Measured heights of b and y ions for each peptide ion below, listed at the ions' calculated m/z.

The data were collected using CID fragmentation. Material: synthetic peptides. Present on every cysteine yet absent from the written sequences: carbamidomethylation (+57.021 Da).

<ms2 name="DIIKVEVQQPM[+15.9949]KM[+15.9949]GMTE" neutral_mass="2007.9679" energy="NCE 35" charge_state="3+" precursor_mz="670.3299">
<mz_array>229.118 249.108 285.186 342.202 356.654 380.149 399.242 430.172 437.170 463.271 470.297 478.698 527.301 542.727 569.366 575.827 584.205 606.757 649.345 656.291 698.408 712.300 713.392 720.812 770.346 786.910 797.477 815.421 834.394 859.336 880.941 890.936 925.535 931.465 947.478 956.389 1053.594 1084.447</mz_array>
<intensity_array>2279 1518 253 1139 506 253 506 253 380 2912 2152 5571 5444 2152 1772 1012 2152 2912 3923 4558 2279 1518 1139 633 1266 1012 3672 886 2025 759 9999 2658 3291 6581 380 9618 4177 380</intensity_array>
<label>"b2" "y2" "b5++" "b3" "y6++" "y3" "b7++" "y7++" "y4" "b8++" "b4" "y8++" "b9++" "y9++" "b5" "b10++" "y5" "y10++" "b11++" "y11++" "b6" "y6" "b12++" "y12++" "y13++" "b13++" "b7" "b14++" "y14++" "y7" "b15++" "y15++" "b8" "b16++" "y16++" "y8" "b9" "y9"</label>
</ms2>

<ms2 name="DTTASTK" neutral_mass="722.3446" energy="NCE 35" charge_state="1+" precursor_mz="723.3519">
<mz_array>217.082 248.160 318.130 335.193 389.167 406.230 476.199 507.277 577.246 608.325</mz_array>
<intensity_array>100 1200 300 3899 1100 1999 900 2500 500 9999</intensity_array>
<label>"b2" "y2" "b3" "y3" "b4" "y4" "b5" "y5" "b6" "y6"</label>
</ms2>

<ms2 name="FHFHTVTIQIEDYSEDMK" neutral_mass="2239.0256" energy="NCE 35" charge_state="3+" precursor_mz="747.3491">
<mz_array>278.153 285.135 305.131 335.658 385.193 393.180 432.203 435.716 444.176 492.259 508.698 522.223 556.288 565.240 569.262 609.255 612.830 629.269 670.310 677.351 685.811 734.865 736.335 769.378 772.318 785.869 816.396 859.912 870.426 887.345 904.922 924.434 978.456 981.947 983.510 1016.388 1046.986 1047.467 1111.568 1129.472 1224.652 1257.530 1471.662</mz_array>
<intensity_array>312 312 104 208 312 729 312 625 104 1979 208 1042 9999 1250 521 2605 8749 1979 625 5312 1146 3125 1459 833 2707 417 3230 1250 1250 4792 937 1250 937 2187 2187 8022 625 1875 1354 4167 312 1666 208</intensity_array>
<label>"y2" "b2" "y5++" "b5++" "b6++" "y3" "b3" "b7++" "y7++" "b8++" "y8++" "y4" "b9++" "y9++" "b4" "y5" "b10++" "y10++" "b5" "b11++" "y11++" "b12++" "y12++" "b6" "y6" "y13++" "b13++" "b14++" "b7" "y7" "y15++" "b15++" "y16++" "b16++" "b8" "y8" "y17++" "b17++" "b9" "y9" "b10" "y10" "y12"</label>
</ms2>

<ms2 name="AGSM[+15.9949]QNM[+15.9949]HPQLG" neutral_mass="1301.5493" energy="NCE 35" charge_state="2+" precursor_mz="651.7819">
<mz_array>317.182 363.133 406.690 414.235 470.719 491.192 493.695 544.237 551.294 557.724 587.753 605.235 614.266 616.263 698.329 752.270 812.372 889.329 940.431 986.382</mz_array>
<intensity_array>100 800 100 3300 300 800 700 2600 1500 4799 5000 5497 9999 1100 1100 400 2600 3100 1999 100</intensity_array>
<label>"y3" "b4" "y7++" "y4" "y8++" "b5" "b9++" "y9++" "y5" "b10++" "y10++" "b6" "b11++" "y11++" "y6" "b7" "y7" "b8" "y8" "b9"</label>
</ms2>

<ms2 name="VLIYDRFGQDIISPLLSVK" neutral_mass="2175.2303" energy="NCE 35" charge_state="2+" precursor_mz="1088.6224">
<mz_array>333.213 446.297 485.321 489.307 542.834 546.795 559.381 604.334 635.374 656.434 660.851 708.909 717.393 743.466 760.435 760.909 786.959 809.435 844.473 856.550 865.977 907.504 922.519 926.004 964.525 966.035 969.634 982.546 1015.570 1039.088 1092.584 1207.611 1212.720 1269.741 1320.695 1416.810 1433.779 1520.811 1572.911 1617.864 1687.938 1730.948 1844.032 1851.001 1931.064</mz_array>
<intensity_array>1136 1250 227 568 114 227 341 2159 227 5341 568 341 1023 6137 2159 1363 8407 1477 454 2500 1250 1136 341 1250 909 795 7270 2046 795 682 227 9999 341 909 4204 1704 9887 6249 568 227 341 1363 1590 227 341</intensity_array>
<label>"y3" "y4" "y9++" "b4" "y10++" "b9++" "y5" "b5" "y12++" "y6" "b11++" "y13++" "b12++" "y7" "b6" "b13++" "y14++" "b14++" "y15++" "y8" "b15++" "b7" "b16++" "y16++" "b8" "b17++" "y9" "y17++" "b18++" "y18++" "b9" "b10" "y11" "y12" "b11" "y13" "b12" "b13" "y14" "b14" "y15" "b15" "b16" "y16" "b17"</label>
</ms2>

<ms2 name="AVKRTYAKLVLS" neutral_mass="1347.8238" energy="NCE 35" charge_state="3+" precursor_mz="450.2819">
<mz_array>431.286 516.322 559.381 565.856 589.866 622.398 630.419</mz_array>
<intensity_array>9999 400 100 700 400 800 600</intensity_array>
<label>"y4" "b9++" "y5" "b10++" "y10++" "b11++" "y6"</label>
</ms2>

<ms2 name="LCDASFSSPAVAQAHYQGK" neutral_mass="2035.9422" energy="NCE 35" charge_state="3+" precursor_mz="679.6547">
<mz_array>274.122 389.149 460.186 495.256 547.218 585.307 628.823 632.315 672.339 694.286 703.352 745.873 789.389 824.908 831.411 882.421 902.448 917.415 962.436 1169.606</mz_array>
<intensity_array>700 500 400 200 200 700 1000 200 800 200 200 2800 4199 2199 100 9999 300 200 600 200</intensity_array>
<label>"b2" "b3" "b4" "y4" "b5" "y11++" "y12++" "y5" "y13++" "b6" "y6" "y14++" "y15++" "y16++" "y7" "y17++" "y8" "b17++" "y18++" "y11"</label>
</ms2>

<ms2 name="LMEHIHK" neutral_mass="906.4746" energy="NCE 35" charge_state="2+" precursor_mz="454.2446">
<mz_array>147.113 245.132 284.172 332.182 374.174 381.192 397.256 511.233 534.315 624.317 663.357 761.376 794.398</mz_array>
<intensity_array>1300 3899 2199 1400 2099 1000 6000 2300 3601 3899 9999 4599 1700</intensity_array>
<label>"y1" "b2" "y2" "y5++" "b3" "b6++" "y3" "b4" "y4" "b5" "y5" "b6" "y6"</label>
</ms2>

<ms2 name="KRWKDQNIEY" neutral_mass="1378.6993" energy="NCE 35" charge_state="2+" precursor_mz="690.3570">
<mz_array>285.203 311.124 357.706 421.735 424.208 471.283 478.757 535.299 599.378 626.309 666.309 714.405 781.336 842.463 909.431 956.506 1069.590 1095.510</mz_array>
<intensity_array>400 300 200 200 300 700 200 6298 9999 1400 1100 2700 100 400 200 600 1000 700</intensity_array>
<label>"b2" "y2" "b5++" "b6++" "y3" "b3" "b7++" "b8++" "b4" "y9++" "y5" "b5" "y6" "b6" "y7" "b7" "b8" "y8"</label>
</ms2>

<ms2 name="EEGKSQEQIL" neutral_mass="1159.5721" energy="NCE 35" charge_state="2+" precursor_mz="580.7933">
<mz_array>245.186 259.092 373.245 394.675 444.209 451.751 458.704 502.287 515.246 516.272 531.241 659.299 717.378 788.342 845.473 902.494 916.401 1029.485</mz_array>
<intensity_array>2534 400 933 533 1333 400 1600 800 9999 133 267 533 1067 933 400 1333 2134 400</intensity_array>
<label>"y2" "b2" "y3" "b7++" "b4" "y8++" "b8++" "y4" "b9++" "y9++" "b5" "b6" "y6" "b7" "y7" "y8" "b8" "b9"</label>
</ms2>

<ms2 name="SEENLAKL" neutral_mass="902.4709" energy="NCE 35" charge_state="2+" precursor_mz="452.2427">
<mz_array>132.102 217.082 260.197 331.234 344.205 346.124 386.695 408.727 444.318 460.167 558.361 573.251 644.289 687.404 772.384</mz_array>
<intensity_array>900 5000 5497 3300 400 1000 2500 1899 5698 300 2400 2400 6601 9999 6098</intensity_array>
<label>"y1" "b2" "y2" "y3" "y6++" "b3" "b7++" "y7++" "y4" "b4" "y5" "b5" "b6" "y6" "b7"</label>
</ms2>

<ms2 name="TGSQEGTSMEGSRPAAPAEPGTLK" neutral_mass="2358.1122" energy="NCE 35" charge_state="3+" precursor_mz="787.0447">
<mz_array>374.167 406.729 503.210 515.319 526.293 604.343 644.361 647.859 654.778 661.279 676.370 715.398 738.823 740.891 748.311 774.341 806.412 812.451 849.928 883.488 900.451 922.908 928.962 954.525 993.483 1008.394 1050.469 1051.578 1057.513 1101.029 1129.540 1308.548</mz_array>
<intensity_array>200 300 600 1200 500 400 200 400 700 100 1400 200 100 1000 200 1000 1600 1300 3999 400 1899 600 9999 100 5698 300 200 1200 900 400 200 200</intensity_array>
<label>"b4" "y8++" "b5" "y5" "y11++" "y12++" "y6" "y13++" "b13++" "b7" "y14++" "y7" "b15++" "y15++" "b8" "b16++" "y16++" "y8" "y17++" "y9" "y18++" "b19++" "y19++" "y10" "y20++" "b10" "b22++" "y11" "y21++" "y22++" "y23++" "b13"</label>
</ms2>

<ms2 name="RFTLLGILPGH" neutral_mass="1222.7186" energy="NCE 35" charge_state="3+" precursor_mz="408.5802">
<mz_array>156.077 212.121 213.098 268.663 297.174 304.177 310.151 316.200 344.711 353.716 401.253 423.235 457.795 460.782 506.321 518.309 534.832 536.319 593.341 631.393 688.414 801.498</mz_array>
<intensity_array>800 1400 300 1400 4099 100 9599 1899 2600 1899 4399 9999 6401 200 9198 4399 500 1200 4099 3701 4799 2400</intensity_array>
<label>"y1" "y4++" "y2" "y5++" "y6++" "b2" "y3" "b5++" "b6++" "y7++" "b7++" "y4" "b8++" "y9++" "b9++" "b4" "b10++" "y5" "y6" "b5" "b6" "b7"</label>
</ms2>

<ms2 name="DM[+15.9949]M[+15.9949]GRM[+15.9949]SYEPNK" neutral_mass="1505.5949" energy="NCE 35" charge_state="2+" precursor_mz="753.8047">
<mz_array>261.156 358.208 487.251 575.204 622.774 623.228 650.314 680.752 696.291 737.346 770.263 857.295 884.382 1020.358 1097.504 1149.401 1246.454 1360.497</mz_array>
<intensity_array>200 5400 600 300 600 600 500 1999 9999 400 100 200 200 1100 200 8197 100 300</intensity_array>
<label>"y2" "y3" "y4" "b9++" "y10++" "b5" "y5" "b11++" "y11++" "y6" "b6" "b7" "y7" "b8" "y9" "b9" "b10" "b11"</label>
</ms2>